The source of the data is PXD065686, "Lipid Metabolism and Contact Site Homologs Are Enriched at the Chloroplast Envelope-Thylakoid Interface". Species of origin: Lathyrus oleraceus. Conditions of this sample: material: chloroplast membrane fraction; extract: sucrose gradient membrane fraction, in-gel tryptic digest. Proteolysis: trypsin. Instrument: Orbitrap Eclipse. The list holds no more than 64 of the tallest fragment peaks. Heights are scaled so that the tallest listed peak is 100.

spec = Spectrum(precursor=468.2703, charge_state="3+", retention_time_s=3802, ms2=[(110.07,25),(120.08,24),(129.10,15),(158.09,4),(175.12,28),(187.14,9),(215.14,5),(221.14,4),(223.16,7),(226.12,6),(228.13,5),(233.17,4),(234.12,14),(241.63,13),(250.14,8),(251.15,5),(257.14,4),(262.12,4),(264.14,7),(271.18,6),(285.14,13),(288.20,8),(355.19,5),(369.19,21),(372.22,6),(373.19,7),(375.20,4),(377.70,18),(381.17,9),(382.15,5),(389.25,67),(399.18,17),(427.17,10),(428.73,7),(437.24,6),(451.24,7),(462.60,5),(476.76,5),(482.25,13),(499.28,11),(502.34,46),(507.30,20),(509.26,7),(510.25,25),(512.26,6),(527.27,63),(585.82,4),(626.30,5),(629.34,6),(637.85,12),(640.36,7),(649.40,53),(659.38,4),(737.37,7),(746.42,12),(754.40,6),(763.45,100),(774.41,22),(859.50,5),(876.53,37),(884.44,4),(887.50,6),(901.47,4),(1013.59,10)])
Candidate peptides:
#1 KNFHINFITLR (confidence 99%)
PTMs: none
Chemical formula: C66H103N19O15
Precursor mass error: +0.7 ppm
Share of listed intensity explained: 84%
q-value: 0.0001
Protein's organism: Pisum sativum
Precursor neutral mass: 1401.789 Da
Residues whose order the peaks leave open: N2-F3
Peak assignments:
y6: 763.45
y3: 389.25
b4: 527.27
y5: 649.40
y4: 502.34
y7: 876.53
y1: 175.12
b4-NH3: 510.25
immonium H: 110.07
immonium F: 120.08
b6-NH3^2: 369.19
y8^2: 507.30
b6^2: 377.70
internal NFH: 399.18
internal NF-CO: 234.12
internal FH: 285.14
y6-NH3: 746.42
y10^2: 637.85
a4: 499.28
y8: 1013.59
internal IT-CO: 187.14
y2: 288.20
b6-NH3: 737.37
b4-H2O: 509.26
b3-NH3: 373.19
b4^2: 264.14
b7^2: 451.24
internal HI-CO: 223.16
b5: 640.36
y3-NH3: 372.22
y2-NH3: 271.18
y10-NH3^2: 629.34
b2-NH3: 226.12
internal NFHI: 512.26
b6: 754.40
internal HI: 251.15
precursor-NH3^3: 462.60
internal IT: 215.14
internal IN: 228.13
y7-NH3: 859.50
b7: 901.47
internal NF: 262.12
internal FH-CO: 257.14
y1-NH3: 158.09
internal INF: 375.20
b7-NH3: 884.44